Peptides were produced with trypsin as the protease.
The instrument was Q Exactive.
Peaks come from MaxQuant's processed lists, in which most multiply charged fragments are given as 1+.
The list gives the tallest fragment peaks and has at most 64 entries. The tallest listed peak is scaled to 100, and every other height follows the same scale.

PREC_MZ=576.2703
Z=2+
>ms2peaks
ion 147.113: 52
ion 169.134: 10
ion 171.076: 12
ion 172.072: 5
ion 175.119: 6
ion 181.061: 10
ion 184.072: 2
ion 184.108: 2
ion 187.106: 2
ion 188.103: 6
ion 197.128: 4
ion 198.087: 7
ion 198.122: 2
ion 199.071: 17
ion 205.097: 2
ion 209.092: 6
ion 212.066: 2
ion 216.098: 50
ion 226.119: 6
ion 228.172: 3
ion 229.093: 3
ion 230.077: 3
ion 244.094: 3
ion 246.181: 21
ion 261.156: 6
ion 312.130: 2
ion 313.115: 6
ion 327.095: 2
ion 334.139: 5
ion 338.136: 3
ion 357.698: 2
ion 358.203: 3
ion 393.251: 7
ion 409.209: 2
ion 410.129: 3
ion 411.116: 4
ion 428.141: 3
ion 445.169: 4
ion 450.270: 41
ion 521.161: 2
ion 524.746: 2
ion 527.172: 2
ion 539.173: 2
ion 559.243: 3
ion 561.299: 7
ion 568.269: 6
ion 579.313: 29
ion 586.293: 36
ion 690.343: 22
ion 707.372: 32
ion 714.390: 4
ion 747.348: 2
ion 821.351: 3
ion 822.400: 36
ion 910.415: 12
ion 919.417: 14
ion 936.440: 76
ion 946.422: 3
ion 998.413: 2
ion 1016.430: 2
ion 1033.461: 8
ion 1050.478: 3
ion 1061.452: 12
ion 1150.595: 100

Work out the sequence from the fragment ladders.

The precursor ion at m/z 576.2703 carries charge 2+, so its neutral mass is 1150.526 Da.

y ions read from the C-terminal end; the starting point is water plus a proton (19.018):
y1 147.113: +128.095 = K
y2 246.181: +99.068 = V
y3 393.251: +147.070 = F
y4 450.270: +57.019 = G
y5 579.313: +129.043 = E
y6 707.372: +128.059 = Q
y7 822.400: +115.028 = D
y8 936.440: +114.040 = N
y9 1050.478: +114.038 = N
Last y ion to whole peptide (MH+): 101.06 = T

b series, read from the N-terminus, beginning at a proton (1.007):
b2 216.098: +215.091 = possibly N + T, or Q + S (order not shown)
b4 445.169: +229.071 = possibly D + N (order not shown)

Spectrum assigned to TNNDQEGFVK (calc. 1150.525 Da).

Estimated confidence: 0.99
Assigned peaks: 147.113 y1, 246.181 y2, 393.251 y3, 450.270 y4, 579.313 y5, 707.372 y6, 822.400 y7, 936.440 y8, 1050.478 y9, 216.098 b2, 445.169 b4, 228.172 y2-H2O, 561.299 y5-H2O, 690.343 y6-NH3, 919.417 y8-NH3, 1033.461 y9-NH3, 198.087 b2-H2O, 199.071 b2-NH3, 312.130 b3-H2O, 313.115 b3-NH3, 428.141 b4-NH3, 188.103 a2, 205.097 int GF, 229.093 int NN, 230.077 int ND, 244.094 int DQ, 334.139 int EGF